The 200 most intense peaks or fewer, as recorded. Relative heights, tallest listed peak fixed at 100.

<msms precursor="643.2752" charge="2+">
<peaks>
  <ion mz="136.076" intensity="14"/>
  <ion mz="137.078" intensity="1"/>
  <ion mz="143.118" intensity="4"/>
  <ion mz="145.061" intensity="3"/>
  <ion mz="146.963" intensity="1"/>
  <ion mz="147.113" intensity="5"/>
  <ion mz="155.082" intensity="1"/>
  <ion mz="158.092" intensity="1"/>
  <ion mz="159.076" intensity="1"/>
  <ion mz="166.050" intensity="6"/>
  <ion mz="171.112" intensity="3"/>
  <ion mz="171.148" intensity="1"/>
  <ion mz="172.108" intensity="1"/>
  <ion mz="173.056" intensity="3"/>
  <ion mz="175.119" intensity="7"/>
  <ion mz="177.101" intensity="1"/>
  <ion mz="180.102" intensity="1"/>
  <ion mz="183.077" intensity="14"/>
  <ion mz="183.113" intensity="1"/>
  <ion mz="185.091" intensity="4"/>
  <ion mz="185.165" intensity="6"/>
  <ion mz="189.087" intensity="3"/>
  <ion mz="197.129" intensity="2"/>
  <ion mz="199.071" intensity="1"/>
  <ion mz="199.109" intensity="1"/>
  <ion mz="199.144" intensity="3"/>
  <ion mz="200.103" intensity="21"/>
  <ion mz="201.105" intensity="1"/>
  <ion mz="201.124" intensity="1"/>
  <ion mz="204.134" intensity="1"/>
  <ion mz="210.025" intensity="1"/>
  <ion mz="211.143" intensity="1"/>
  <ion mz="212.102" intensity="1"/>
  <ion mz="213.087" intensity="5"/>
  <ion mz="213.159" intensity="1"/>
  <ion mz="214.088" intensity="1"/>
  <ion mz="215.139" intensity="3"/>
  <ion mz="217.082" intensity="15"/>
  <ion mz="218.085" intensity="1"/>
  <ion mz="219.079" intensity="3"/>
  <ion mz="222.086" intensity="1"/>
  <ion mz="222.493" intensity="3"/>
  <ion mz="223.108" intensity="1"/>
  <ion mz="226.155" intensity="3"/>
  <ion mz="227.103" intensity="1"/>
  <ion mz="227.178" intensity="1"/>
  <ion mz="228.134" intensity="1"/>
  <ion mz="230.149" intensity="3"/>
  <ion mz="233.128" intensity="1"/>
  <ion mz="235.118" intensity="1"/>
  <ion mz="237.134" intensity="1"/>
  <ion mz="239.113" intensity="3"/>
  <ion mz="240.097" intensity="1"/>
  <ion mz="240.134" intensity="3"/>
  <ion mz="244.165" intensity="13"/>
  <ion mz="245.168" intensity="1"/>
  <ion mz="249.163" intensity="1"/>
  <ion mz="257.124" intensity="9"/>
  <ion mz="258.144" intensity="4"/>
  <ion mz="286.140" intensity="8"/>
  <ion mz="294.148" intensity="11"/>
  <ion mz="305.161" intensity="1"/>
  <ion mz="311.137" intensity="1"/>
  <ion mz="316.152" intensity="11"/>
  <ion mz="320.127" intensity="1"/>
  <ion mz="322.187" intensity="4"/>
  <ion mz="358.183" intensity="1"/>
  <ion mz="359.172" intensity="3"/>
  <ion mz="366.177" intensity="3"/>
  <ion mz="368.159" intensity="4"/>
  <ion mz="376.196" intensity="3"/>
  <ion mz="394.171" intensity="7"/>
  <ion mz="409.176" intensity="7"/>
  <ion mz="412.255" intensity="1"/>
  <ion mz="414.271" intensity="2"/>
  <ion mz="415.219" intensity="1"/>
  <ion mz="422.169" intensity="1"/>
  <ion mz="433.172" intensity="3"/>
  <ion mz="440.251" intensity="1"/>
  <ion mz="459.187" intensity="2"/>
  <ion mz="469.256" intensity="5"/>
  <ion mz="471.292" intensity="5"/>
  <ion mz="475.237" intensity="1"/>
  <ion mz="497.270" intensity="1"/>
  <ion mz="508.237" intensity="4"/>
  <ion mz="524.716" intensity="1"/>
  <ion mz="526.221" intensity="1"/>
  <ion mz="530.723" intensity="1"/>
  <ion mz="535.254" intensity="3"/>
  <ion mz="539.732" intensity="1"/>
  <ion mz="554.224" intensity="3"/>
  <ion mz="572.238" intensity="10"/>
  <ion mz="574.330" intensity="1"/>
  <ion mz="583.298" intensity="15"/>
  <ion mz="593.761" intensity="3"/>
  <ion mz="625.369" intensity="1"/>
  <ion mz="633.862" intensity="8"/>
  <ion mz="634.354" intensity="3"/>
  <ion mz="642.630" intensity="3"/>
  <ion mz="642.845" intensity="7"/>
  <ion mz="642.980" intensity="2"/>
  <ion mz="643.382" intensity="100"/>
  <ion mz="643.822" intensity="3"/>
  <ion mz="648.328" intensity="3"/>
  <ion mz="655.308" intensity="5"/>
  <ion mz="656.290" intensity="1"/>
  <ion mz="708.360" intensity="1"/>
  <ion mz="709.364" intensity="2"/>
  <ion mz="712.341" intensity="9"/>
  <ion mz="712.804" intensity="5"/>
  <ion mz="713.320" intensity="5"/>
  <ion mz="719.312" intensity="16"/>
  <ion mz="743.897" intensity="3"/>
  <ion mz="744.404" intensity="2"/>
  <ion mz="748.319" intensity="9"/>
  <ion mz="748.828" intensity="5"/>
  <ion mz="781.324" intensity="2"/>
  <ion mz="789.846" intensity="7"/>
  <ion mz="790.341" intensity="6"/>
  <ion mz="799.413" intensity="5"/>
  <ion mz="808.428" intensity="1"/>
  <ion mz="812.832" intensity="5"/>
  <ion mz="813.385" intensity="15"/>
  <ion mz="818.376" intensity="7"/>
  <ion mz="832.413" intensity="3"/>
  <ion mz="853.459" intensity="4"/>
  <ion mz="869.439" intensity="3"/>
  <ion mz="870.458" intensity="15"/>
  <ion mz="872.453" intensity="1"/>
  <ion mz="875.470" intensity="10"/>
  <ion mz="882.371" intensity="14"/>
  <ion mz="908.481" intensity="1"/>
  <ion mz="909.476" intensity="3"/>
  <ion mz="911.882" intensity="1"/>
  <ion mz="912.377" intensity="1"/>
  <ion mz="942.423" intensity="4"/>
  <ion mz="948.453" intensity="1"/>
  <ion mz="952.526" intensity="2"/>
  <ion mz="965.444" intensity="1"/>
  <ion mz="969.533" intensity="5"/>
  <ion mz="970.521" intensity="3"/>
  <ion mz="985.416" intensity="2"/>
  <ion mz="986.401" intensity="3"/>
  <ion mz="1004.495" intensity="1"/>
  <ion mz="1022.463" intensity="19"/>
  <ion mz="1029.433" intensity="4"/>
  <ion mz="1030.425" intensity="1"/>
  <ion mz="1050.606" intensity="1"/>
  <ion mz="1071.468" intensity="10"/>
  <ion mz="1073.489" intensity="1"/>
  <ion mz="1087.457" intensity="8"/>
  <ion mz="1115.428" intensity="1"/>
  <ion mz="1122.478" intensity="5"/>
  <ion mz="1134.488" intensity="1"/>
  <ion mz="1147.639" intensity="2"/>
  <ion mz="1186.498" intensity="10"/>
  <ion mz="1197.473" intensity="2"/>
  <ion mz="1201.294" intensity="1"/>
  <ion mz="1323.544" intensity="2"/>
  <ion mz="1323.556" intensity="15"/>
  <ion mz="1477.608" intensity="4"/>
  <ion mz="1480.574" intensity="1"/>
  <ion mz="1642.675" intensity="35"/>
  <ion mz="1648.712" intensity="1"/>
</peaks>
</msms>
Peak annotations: 136.076 (Imm-Y), 137.078 (Imm-Y M+1), 147.113 (y1), 172.108 (a2), 183.077 (b2-NH3), 200.103 (b2), 201.105 (b2 M+1), 230.149 (y2-CH4SO), 239.113 (b3-H2O), 240.097 (b3-NH3), 257.124 (b3), 294.148 (y2), 368.159 (internal GFY), 409.176 (y3), 433.172 (y6-NH3++), 508.237 (y4-CH4SO), 554.224 (y4-H2O), 572.238 (y4), 655.308 (y5-CH4SO), 719.312 (y5), 818.376 (y6-CH4SO), 882.371 (y6), 965.444 (y7-CH4SO), 1022.463 (y8-CH4SO), 1029.433 (y7)
Leading candidate: AQGFYFYDM[Oxidation]K
ID confidence: probable
Modified residues: oxidation on M9 | Formula: C61H80N12O17S | Calculated mass: 1284.5485 Da | Precursor error: -9.8 ppm | Backbone bonds with an ion: 8 of 9 | Order not shown by the fragments: A1-Q2

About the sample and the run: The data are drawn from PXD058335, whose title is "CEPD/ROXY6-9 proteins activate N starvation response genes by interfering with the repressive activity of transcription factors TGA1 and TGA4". The sample was prepared from Arabidopsis thaliana. Sample details: strain: Col-0; material: root; treatment: biotin 150 µM, 1 h; extract: streptavidin pull-down of biotinylated proteins. Protease used: trypsin. Instrument for these spectra: Q Exactive HF. Note that fragments of known charge are reported as if singly charged.